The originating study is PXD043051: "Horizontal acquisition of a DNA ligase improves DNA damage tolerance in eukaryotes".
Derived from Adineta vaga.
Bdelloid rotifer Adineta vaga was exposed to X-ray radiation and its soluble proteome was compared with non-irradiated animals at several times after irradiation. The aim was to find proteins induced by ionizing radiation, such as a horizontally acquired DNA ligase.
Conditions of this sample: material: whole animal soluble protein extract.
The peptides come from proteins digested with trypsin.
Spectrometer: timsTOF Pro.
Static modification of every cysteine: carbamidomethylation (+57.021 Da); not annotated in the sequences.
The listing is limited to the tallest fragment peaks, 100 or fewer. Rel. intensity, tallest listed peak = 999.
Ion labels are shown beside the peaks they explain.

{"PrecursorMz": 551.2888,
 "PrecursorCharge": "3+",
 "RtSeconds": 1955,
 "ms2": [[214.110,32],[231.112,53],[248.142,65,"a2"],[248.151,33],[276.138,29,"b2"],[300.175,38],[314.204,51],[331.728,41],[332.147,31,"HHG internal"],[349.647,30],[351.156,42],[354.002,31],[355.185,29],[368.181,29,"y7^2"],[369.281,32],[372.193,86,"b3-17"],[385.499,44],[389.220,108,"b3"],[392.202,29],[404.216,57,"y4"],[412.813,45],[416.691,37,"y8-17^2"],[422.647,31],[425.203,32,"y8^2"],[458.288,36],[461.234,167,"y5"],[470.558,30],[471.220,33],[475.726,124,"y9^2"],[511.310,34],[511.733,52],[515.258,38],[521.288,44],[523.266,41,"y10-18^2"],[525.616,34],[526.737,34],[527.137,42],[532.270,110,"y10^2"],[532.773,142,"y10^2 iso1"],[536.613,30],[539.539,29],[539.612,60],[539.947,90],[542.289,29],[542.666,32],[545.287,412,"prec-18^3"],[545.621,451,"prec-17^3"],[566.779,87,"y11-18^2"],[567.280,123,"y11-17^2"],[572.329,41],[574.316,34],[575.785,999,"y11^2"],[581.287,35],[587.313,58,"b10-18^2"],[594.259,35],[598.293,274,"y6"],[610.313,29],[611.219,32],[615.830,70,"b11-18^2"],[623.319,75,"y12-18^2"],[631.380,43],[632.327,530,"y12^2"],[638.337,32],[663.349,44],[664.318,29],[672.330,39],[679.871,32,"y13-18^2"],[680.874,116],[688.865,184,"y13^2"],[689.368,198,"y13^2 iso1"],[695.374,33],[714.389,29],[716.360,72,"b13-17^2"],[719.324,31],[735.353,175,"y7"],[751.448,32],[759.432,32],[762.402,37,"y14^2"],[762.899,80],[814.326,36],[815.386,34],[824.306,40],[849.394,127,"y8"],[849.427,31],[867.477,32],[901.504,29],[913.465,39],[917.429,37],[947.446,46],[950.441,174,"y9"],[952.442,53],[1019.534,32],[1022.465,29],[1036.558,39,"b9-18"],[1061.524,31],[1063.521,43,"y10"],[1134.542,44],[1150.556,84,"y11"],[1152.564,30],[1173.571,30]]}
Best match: QFLISLTNHHGAEGK
Estimated confidence: 50%
Other candidates: QFLLSLTNHHGAEGK, probability 50%
These differ only by I and L, which have the same mass.